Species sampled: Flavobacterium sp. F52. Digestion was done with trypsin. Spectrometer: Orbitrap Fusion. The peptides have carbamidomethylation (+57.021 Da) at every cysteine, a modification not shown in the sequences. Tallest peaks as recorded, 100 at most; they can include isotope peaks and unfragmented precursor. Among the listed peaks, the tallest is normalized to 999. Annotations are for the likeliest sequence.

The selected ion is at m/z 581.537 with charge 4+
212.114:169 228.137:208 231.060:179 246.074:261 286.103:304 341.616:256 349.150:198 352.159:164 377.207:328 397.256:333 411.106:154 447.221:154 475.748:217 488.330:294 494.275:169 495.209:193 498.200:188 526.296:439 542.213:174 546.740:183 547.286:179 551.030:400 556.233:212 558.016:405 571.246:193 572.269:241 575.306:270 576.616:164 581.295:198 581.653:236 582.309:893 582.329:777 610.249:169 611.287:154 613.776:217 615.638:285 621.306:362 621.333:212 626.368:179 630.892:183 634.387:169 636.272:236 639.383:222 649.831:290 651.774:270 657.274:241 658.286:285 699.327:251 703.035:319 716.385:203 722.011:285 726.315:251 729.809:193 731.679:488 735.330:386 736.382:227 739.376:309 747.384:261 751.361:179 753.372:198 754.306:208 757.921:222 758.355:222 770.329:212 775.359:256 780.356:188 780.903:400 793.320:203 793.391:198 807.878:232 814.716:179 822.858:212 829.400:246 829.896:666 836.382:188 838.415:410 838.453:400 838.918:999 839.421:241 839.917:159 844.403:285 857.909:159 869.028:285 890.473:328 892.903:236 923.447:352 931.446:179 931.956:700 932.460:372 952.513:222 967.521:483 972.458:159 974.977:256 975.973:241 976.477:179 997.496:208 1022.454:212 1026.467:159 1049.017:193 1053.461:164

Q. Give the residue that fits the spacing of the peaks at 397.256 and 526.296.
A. Between the peaks lies a gap of 129.040, matching glutamate (E), for which the residue mass is 129.043.

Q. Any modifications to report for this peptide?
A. No modifications to list.

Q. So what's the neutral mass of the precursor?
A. 2322.119 Da. Working: subtract the proton mass 1.00728 from the m/z, then multiply by 4.

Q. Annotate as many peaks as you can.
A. 397.256 (y3 +HIK) | 526.296 (y4 +E) | 639.383 (y5 +L) | 967.521 (y8 +AEQ) | 716.385 (y12++) | 780.903 (y13++ +E) | 838.415 (y14++ +D) | 931.446 (y15++ +W) | 621.306 (y15+++) | 974.977 (y16++ +S) | 228.137 (b2 +LN) | 475.748 (y8-NH3++) | 829.400 (y14-H2O++) | 829.896 (y14-NH3++) | 770.329 (b13-NH3++)

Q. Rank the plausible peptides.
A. LNFSWDEVHDIAEQLEHIK
Reliability: 0.99